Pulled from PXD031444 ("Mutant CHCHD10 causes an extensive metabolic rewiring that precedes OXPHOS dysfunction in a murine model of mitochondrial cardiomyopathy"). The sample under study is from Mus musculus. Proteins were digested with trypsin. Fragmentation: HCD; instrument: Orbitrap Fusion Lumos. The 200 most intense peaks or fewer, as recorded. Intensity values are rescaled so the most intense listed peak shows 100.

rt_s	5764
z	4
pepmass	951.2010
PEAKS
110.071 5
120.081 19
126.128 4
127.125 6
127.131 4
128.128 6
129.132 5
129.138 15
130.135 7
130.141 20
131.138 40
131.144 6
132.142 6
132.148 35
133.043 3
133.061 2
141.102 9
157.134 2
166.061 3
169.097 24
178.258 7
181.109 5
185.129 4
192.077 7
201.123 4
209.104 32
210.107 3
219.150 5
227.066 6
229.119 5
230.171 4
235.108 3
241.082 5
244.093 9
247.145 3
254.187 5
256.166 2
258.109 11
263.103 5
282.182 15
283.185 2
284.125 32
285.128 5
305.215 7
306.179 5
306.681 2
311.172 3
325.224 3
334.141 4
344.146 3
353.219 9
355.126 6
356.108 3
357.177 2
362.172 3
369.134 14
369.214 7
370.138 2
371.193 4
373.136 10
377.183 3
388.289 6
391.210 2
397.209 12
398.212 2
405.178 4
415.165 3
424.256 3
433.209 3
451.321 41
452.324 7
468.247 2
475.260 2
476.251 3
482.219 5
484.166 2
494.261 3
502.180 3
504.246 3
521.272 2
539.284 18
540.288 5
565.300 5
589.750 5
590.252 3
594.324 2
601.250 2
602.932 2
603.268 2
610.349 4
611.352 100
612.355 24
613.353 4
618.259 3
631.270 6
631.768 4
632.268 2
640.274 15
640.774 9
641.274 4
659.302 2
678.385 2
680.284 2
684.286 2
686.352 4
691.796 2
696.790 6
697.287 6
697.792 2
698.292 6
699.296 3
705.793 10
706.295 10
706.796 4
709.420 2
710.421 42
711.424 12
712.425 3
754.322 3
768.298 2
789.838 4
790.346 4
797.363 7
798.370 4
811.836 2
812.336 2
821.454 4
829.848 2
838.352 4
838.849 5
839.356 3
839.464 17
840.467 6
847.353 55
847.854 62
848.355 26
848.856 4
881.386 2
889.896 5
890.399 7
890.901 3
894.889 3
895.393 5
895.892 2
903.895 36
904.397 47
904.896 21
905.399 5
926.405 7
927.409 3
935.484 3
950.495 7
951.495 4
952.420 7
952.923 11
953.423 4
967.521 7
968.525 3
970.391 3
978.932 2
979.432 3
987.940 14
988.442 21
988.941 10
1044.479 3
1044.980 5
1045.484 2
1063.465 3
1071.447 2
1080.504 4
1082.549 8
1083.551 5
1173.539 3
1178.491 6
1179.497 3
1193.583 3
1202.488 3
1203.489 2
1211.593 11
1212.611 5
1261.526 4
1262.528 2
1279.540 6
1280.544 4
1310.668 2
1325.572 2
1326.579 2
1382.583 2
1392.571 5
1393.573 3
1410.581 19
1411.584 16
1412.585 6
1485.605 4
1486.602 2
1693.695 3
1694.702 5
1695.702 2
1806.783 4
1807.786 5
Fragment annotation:
m/z 110.071: Imm-H
m/z 120.081: Imm-F
m/z 126.128: tag reporter
m/z 127.125: tag reporter
m/z 127.131: tag reporter
m/z 128.128: tag reporter
m/z 129.132: tag reporter
m/z 129.138: tag reporter
m/z 130.135: tag reporter
m/z 130.141: tag reporter
m/z 131.138: tag reporter
m/z 131.144: tag reporter
m/z 132.142: tag reporter
m/z 132.148: tag reporter
m/z 133.043: Imm-C(cam)
m/z 141.102: PA-CO internal
m/z 157.134: AI-CO internal
m/z 169.097: PA internal
m/z 181.109: a2
m/z 185.129: AI internal
m/z 201.123: LS internal
m/z 209.104: b2
m/z 210.107: b2 13C
m/z 219.150: FV-CO internal
m/z 229.119: EV internal
m/z 235.108: DF-CO internal
m/z 244.093: DQ internal
m/z 247.145: FV internal
m/z 256.166: AIA internal
m/z 258.109: QE internal
m/z 263.103: DF internal
m/z 282.182: LPA internal
m/z 283.185: LPA internal 13C
m/z 284.125: PAD internal
m/z 285.128: PAD internal 13C
m/z 305.215: whole tag
m/z 306.179: y2++
m/z 306.681: y2++ 13C
m/z 334.141: ADF internal
m/z 344.146: VED internal
m/z 353.219: PAIA internal
m/z 355.126: EDQ-H2O internal
m/z 357.177: QEV internal
m/z 362.172: DFV internal
m/z 369.134: b3
m/z 370.138: b3 13C
m/z 371.193: IAAD internal
m/z 373.136: EDQ internal
m/z 397.209: PADL internal
m/z 398.212: PADL internal 13C
m/z 405.178: AADF internal
m/z 415.165: MPAD internal
m/z 424.256: PAIAA internal
m/z 433.209: ADFV internal
m/z 451.321: y1
m/z 452.324: y1 13C
m/z 475.260: y5-H2O++
m/z 482.219: b4
m/z 494.261: PADLP internal
m/z 502.180: EDQE internal
m/z 539.284: PAIAAD internal
m/z 540.288: PAIAAD internal 13C
m/z 565.300: PADLPA internal
m/z 589.750: b10++
m/z 590.252: b10++ 13C
m/z 594.324: y2-NH3
m/z 602.932: b16+++
m/z 603.268: b16+++ 13C
m/z 611.352: y2
m/z 612.355: y2 13C
m/z 613.353: y2 13C2
m/z 631.270: b11-H2O++
m/z 631.768: b11-H2O++ 13C
m/z 632.268: b11-H2O++ 13C2
m/z 640.274: b11++
m/z 640.774: b11++ 13C
m/z 641.274: b11++ 13C2
m/z 680.284: b6-H2O
m/z 696.790: b12-H2O++
m/z 697.287: b12-H2O++ 13C
m/z 697.792: b12-H2O++ 13C2
m/z 705.793: b12++
m/z 706.295: b12++ 13C
m/z 706.796: b12++ 13C2
m/z 710.421: y3
m/z 711.424: y3 13C
m/z 712.425: y3 13C2
m/z 754.322: b13++
m/z 789.838: b14++
m/z 790.346: b14++ 13C
m/z 797.363: b7
m/z 798.370: b7 13C
m/z 821.454: y4-H2O
m/z 838.352: b15-H2O++
m/z 838.849: b15-H2O++ 13C
m/z 839.356: b15-H2O++ 13C2
m/z 839.464: y4
m/z 840.467: y4 13C
m/z 847.353: b15++
m/z 847.854: b15++ 13C
m/z 848.355: b15++ 13C2
m/z 848.856: b15++ 13C3
m/z 894.889: b16-H2O++
m/z 895.393: b16-H2O++ 13C
m/z 895.892: b16-H2O++ 13C2
m/z 903.895: b16++
m/z 904.397: b16++ 13C
m/z 904.896: b16++ 13C2
m/z 905.399: b16++ 13C3
m/z 926.405: b8
m/z 927.409: b8 13C
m/z 967.521: y5
m/z 968.525: y5 13C
m/z 978.932: b18-H2O++
m/z 979.432: b18-H2O++ 13C
m/z 987.940: b18++
m/z 988.442: b27+++
m/z 1044.479: b19++
m/z 1044.980: b19++ 13C
m/z 1045.484: b19++ 13C2
m/z 1063.465: b9
m/z 1082.549: y6
m/z 1083.551: y6 13C
m/z 1178.491: b10
m/z 1179.497: b10 13C
m/z 1193.583: y7-H2O
m/z 1211.593: y7
m/z 1261.526: b11-H2O
m/z 1262.528: b11-H2O 13C
m/z 1279.540: b11
m/z 1280.544: b11 13C
m/z 1310.668: y8
m/z 1382.583: a12
m/z 1392.571: b12-H2O
m/z 1393.573: b12-H2O 13C
m/z 1410.581: b12
m/z 1411.584: b12 13C
m/z 1412.585: b12 13C2
m/z 1693.695: b15
m/z 1694.702: b15 13C
m/z 1695.702: b15 13C2
m/z 1806.783: b16
m/z 1807.786: b16 13C
Possible identities:
#1 AHC(+57.02)LSEVEHDTMPADLPAIAADFVEDQEVC(+57.02)K(+304.21) [confident]
Modified residues: carbamidomethylation on C3, carbamidomethylation on C30 and a TMTpro tag on K31 | Precursor error: +2.4 ppm | Backbone bonds with an ion: 23 of 30 | From protein: Albumin (Alb, P07724) | Protein's organism: Mus musculus | Observed mass: 3800.775 Da | Residues whose order the peaks leave open: A1-H2, S5-V7, P17-A18, A20-F23